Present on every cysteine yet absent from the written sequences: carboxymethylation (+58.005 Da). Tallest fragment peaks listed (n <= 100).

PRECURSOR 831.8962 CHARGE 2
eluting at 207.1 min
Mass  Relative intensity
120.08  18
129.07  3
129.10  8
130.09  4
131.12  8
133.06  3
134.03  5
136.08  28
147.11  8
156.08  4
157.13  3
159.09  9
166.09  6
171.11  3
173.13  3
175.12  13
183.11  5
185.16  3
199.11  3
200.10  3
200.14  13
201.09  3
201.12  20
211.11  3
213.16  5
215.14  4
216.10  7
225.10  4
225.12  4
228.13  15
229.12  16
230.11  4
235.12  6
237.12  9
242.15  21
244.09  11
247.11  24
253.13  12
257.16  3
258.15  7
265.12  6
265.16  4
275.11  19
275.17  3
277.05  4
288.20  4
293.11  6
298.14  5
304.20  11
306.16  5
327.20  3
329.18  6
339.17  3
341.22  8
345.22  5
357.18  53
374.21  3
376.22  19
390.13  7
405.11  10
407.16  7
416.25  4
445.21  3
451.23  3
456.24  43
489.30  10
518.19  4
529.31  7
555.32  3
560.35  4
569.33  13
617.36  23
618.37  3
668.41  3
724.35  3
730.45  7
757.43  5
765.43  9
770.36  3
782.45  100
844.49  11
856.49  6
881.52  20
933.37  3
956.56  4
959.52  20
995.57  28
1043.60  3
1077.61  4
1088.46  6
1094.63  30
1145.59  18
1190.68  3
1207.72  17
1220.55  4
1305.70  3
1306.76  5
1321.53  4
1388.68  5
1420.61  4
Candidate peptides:
* ICDQWDNLGALTQK, 99%
Modified residues: only the fixed ones
Formula: C71H111N19O25S
Theoretical neutral mass: 1661.7719 Da
Precursor error: +3.6 ppm
Matched intensity: 25%
Cleavages seen: 11 of 13
Order taken from the database: I1-C2, G9-A10
Peak labels: {"y1-H2O+": 129.10, "y1-NH3+": 130.09, "y1+": 147.11, "immonium W": 159.09, "LGA internal": 242.15, "a2+": 247.11, "y2-H2O+": 257.16, "y2-NH3+": 258.15, "b2+": 275.11, "y2+": 275.17, "y3+": 376.22, "b3+": 390.13, "CDQ internal": 405.11, "y4+": 489.30, "b4+": 518.19, "y6+": 617.36, "y7+": 730.45, "y8+": 844.49, "y9+": 959.52, "y10+": 1145.59, "y12+": 1388.68}
Likely also present: DIQVIVNVPPTIQAR, charge 2, m/z 831.98; its peaks: y1+ 175.12, b2+ 229.12, b3+ 357.18, y3+ 374.21, b4+ 456.24, b5+ 569.33, y7+ 782.45, y8+ 881.52, y9+ 995.57, y10+ 1094.63, y11+ 1207.72

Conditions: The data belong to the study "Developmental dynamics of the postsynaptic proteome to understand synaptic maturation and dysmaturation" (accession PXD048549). Organisms in this study: Callithrix jacchus and Mus musculus. Experimental condition: health: normal; time: adult; extract: postsynaptic density fraction. Proteolysis was carried out with trypsin. Spectra were acquired by HCD fragmentation; the instrument was Q Exactive HF-X.